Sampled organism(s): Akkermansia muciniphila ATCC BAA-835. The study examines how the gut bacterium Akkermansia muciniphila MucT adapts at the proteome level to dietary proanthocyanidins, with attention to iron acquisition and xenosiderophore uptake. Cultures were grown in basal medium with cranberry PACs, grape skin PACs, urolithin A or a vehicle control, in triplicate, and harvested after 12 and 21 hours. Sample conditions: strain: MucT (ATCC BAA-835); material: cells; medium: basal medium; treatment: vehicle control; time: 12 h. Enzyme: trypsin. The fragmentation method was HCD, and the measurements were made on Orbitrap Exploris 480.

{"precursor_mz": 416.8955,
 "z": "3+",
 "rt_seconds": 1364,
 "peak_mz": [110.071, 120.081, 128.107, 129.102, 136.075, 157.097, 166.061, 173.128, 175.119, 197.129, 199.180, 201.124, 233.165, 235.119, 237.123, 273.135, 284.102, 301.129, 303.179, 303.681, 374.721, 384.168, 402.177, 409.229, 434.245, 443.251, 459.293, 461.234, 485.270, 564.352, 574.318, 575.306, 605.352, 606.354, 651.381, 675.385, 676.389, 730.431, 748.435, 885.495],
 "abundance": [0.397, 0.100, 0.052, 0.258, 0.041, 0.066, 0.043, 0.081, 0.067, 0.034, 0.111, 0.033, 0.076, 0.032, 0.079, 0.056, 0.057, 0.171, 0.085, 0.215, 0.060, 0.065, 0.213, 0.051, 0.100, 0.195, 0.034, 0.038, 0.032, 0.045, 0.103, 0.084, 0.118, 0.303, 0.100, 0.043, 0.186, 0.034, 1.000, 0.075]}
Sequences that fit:
#1 VTYHPSYLLR: 0.99
Mods: none | Monoisotopic mass: 1247.6663 Da | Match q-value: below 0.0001 | Protein: Type-4 uracil-DNA glycosylase (Amuc_1116, B2UR57) | Residues: 259-268 | Precursor neutral mass: 1247.665 Da | Order taken from the database: Y7-L9
Ions assigned: 175.119 -> y1 +R, 564.352 -> y4 +YLL, 651.381 -> y5 +S, 748.435 -> y6 +P, 374.721 -> y6^2, 885.495 -> y7 +H, 443.251 -> y7^2, 575.306 -> y9^2 +TY, 201.124 -> b2 +VT, 730.431 -> y6-18, 434.245 -> y7-18^2, 173.128 -> a2, 235.119 -> internal-HP, 273.135 -> internal-YH-28, 301.129 -> internal-YH, 384.168 -> internal-TYH-18, 402.177 -> internal-TYH, 110.071 -> H immonium, 136.075 -> Y immonium